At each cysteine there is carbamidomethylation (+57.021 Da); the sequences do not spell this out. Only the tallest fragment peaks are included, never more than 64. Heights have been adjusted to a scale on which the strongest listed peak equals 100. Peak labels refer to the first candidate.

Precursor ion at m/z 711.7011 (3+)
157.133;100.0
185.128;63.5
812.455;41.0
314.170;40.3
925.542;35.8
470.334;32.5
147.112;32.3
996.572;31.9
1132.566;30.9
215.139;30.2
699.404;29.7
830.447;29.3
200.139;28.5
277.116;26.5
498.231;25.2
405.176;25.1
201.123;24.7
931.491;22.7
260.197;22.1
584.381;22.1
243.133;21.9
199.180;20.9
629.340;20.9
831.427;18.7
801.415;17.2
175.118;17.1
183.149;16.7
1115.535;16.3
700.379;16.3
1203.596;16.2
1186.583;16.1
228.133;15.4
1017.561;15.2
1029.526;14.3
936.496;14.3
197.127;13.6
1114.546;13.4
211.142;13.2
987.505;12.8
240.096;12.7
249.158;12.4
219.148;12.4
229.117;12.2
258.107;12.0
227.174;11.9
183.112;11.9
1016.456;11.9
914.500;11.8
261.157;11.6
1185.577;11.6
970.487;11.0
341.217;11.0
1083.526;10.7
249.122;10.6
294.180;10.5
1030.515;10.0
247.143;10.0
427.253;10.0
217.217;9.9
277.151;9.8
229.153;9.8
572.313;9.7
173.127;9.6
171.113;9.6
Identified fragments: 147.112: y1, 260.197: y2, 470.334: y4, 584.381: y5, 699.404: y6, 830.447: y7, 931.491: y8, 1132.566: y10, 1203.596: y11, 185.128: b2, 314.170: b3, 427.253: b4, 831.427: b7, 1114.546: y10-H2O, 1115.535: y10-NH3, 1186.583: y11-NH3, 1185.577: b11-NH3, 157.133: a2, 171.113: VA internal, 183.149: PL-CO internal, 199.180: LL-CO internal, 200.139: QV-CO internal, 211.142: PL internal, 215.139: IE-CO internal, 227.174: LL internal, 228.133: QV internal, 240.096: EQ-H2O internal, 243.133: IE internal, 249.122: FE-CO internal, 258.107: EQ internal, 261.157: IF internal, 277.116: FE internal, 405.176: FEQ internal
Ranking:
  AIEIFEQVASNTMDNPLLK - 99%
Calculated monoisotopic mass: 2132.0824 Da; Share of listed intensity explained: 62%; Backbone bonds with an ion: 13 of 18; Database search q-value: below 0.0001; Precursor neutral mass: 2132.081 Da; Order not fixed by the main ion series: A1-I2, F5-Q7, S10-N11, P16-L17

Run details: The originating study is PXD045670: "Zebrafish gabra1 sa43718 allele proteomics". The sample derives from Danio rerio. The sample: material: whole brain homogenate. Proteins were cut into peptides with trypsin. Source instrument: Q Exactive.